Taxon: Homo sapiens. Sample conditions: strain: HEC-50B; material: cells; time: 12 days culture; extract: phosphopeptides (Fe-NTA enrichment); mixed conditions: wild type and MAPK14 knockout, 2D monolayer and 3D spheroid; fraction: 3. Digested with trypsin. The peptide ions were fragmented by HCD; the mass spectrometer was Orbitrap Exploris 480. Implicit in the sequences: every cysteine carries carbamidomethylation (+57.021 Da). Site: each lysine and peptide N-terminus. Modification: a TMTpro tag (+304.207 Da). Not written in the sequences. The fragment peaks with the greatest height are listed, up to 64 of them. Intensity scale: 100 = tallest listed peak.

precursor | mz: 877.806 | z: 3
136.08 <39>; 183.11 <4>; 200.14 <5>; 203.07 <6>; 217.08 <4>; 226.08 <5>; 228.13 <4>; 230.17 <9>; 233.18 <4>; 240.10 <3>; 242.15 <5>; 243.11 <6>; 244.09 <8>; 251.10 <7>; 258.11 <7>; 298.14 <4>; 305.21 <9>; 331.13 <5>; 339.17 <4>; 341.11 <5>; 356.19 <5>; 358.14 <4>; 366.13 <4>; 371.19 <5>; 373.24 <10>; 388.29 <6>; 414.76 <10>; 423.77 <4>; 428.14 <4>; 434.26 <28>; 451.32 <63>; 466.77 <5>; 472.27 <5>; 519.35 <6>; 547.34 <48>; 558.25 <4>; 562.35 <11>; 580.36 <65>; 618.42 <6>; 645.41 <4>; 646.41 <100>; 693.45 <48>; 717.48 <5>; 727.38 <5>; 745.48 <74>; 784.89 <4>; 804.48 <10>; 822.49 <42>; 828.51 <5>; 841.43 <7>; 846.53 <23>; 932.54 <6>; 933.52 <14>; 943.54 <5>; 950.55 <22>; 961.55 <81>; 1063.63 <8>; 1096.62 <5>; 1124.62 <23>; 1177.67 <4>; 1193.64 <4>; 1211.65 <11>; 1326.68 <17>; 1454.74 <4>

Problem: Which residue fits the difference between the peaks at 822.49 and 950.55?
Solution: gap=128.06; residue=glutamine (Q); residue mass=128.06

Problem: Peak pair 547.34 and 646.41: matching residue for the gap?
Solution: The match is valine (V): gap 99.07, residue mass 99.07.

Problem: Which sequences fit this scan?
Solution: EIVVTDYSDQNLQELEK, probability 99%

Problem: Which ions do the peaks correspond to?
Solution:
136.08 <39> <imm. Y>; 183.11 <4> <?>; 200.14 <5> <int. NL-CO>; 203.07 <6> <int. SD>; 217.08 <4> <int. TD>; 226.08 <5> <?>; 228.13 <4> <int. NL>; 230.17 <9> <?>; 233.18 <4> <?>; 240.10 <3> <int. QE-H2O>; 242.15 <5> <int. LQ>; 243.11 <6> <int. QN>; 244.09 <8> <int. DQ>; 251.10 <7> <int. YS>; 258.11 <7> <int. QE>; 298.14 <4> <?>; 305.21 <9> <tag ion>; 331.13 <5> <int. SDQ>; 339.17 <4> <?>; 341.11 <5> <?>; 356.19 <5> <int. QNL>; 358.14 <4> <int. DQN>; 366.13 <4> <int. DYS>; 371.19 <5> <int. LQE>; 373.24 <10> <?>; 388.29 <6> <?>; 414.76 <10> <?>; 423.77 <4> <?>; 428.14 <4> <?>; 434.26 <28> <b1>; 451.32 <63> <y1>; 466.77 <5> <y5-H2O++>; 472.27 <5> <?>; 519.35 <6> <a2>; 547.34 <48> <b2>; 558.25 <4> <?>; 562.35 <11> <y2-H2O>; 580.36 <65> <y2>; 618.42 <6> <a3>; 645.41 <4> <?>; 646.41 <100> <b3>; 693.45 <48> <y3>; 717.48 <5> <a4>; 727.38 <5> <?>; 745.48 <74> <b4>; 784.89 <4> <?>; 804.48 <10> <y4-H2O>; 822.49 <42> <y4>; 828.51 <5> <b5-H2O>; 841.43 <7> <?>; 846.53 <23> <b5>; 932.54 <6> <y5-H2O>; 933.52 <14> <y5-NH3>; 943.54 <5> <b6-H2O>; 950.55 <22> <y5>; 961.55 <81> <b6>; 1063.63 <8> <y6>; 1096.62 <5> <a7>; 1124.62 <23> <b7>; 1177.67 <4> <y7>; 1193.64 <4> <b8-H2O>; 1211.65 <11> <b8>; 1326.68 <17> <b9>; 1454.74 <4> <b10>

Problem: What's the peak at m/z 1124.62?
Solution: m/z 1124.62, ion b7, the first 7 residues (EIVVTDY), charge 1+.

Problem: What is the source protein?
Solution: Nicotinamide N-methyltransferase (NNMT, P40261), residues 80 to 96.